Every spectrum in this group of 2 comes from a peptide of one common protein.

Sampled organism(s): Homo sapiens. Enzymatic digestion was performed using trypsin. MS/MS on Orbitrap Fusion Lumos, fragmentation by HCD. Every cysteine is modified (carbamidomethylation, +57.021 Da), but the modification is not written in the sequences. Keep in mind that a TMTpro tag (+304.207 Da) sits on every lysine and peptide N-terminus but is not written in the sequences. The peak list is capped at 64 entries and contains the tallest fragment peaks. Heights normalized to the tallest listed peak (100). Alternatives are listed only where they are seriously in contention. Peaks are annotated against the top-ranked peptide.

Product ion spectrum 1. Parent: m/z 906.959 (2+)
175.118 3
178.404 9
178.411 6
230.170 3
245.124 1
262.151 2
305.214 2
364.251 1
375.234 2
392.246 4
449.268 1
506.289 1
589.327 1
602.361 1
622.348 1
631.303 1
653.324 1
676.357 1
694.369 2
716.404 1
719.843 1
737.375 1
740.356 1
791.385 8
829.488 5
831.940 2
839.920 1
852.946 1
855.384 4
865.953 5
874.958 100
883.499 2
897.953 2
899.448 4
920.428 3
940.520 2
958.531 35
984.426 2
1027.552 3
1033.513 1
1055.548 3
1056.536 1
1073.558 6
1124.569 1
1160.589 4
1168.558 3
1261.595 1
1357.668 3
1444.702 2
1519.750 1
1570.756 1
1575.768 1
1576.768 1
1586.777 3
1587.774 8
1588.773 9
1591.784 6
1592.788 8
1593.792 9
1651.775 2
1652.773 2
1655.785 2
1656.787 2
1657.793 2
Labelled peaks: y1 (175.118); y2 (262.151); y3 (375.234); y5 (602.361); y6 (716.404); y7 (829.488); y8 (958.531); y9 (1073.558); y10 (1160.589); b1 (392.246); b2 (449.268); b3 (506.289); b4 (653.324); b5 (740.356); b6 (855.384); b7 (984.426); y2-NH3 (245.124); y8-H2O (940.520); y9-H2O (1055.548); y9-NH3 (1056.536); y13-CH4SO (1357.668); b4-CH4SO (589.327); b5-CH4SO (676.357); b6-CH4SO (791.385); b7-CH4SO (920.428); b8-CH4SO (1033.513); b10-CH4SO (1261.595); a1 (364.251); prec-CH4SO++ (874.958); prec-H2O++ (897.953); cleaved tag (305.214)
Shortlist:
#1 SGGM(+15.99)SN(+0.98)ELNNIISR - 0.99

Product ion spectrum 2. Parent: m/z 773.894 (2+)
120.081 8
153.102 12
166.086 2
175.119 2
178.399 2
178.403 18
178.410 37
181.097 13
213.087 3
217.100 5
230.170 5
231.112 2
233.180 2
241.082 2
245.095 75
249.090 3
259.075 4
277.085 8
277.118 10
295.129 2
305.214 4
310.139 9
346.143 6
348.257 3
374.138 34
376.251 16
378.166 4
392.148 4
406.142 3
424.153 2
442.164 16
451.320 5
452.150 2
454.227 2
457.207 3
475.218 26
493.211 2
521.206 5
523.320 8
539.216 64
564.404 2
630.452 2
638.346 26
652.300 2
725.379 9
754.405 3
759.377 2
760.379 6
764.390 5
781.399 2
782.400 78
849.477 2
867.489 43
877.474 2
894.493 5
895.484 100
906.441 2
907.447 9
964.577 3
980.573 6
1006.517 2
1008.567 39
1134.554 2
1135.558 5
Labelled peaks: y1 (166.086); y2 (295.129); y3 (442.164); y4 (539.216); y5 (652.300); b1 (376.251); b2 (523.320); b3 (638.346); b4 (725.379); b5 (782.400); b6 (895.484); b7 (1008.567); y2-H2O (277.118); y3-CH4SO (378.166); y3-H2O (424.153); y4-CH4SO (475.218); y4-H2O (521.206); b5-H2O (764.390); b6-H2O (877.474); a1 (348.257); a5 (754.405); a6 (867.489); a7 (980.573); internal-PM(+15.99)-CO (217.100); internal-PM(+15.99) (245.095); internal-M(+15.99)E-CO (249.090); internal-M(+15.99)E-H2O (259.075); internal-M(+15.99)E (277.085); internal-PM(+15.99)E (374.138); Imm-F (120.081); cleaved tag (305.214)
Shortlist:
#1 AFDSGIIPM(+15.99)EF - 0.99

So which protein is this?
ATP-citrate synthase (ACLY, P53396).

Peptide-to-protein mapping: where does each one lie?
SGGMSNELNNIISR (663-676), AFDSGIIPMEF (949-959).

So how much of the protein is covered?
Coverage: 25 of 1101 residues, 2%.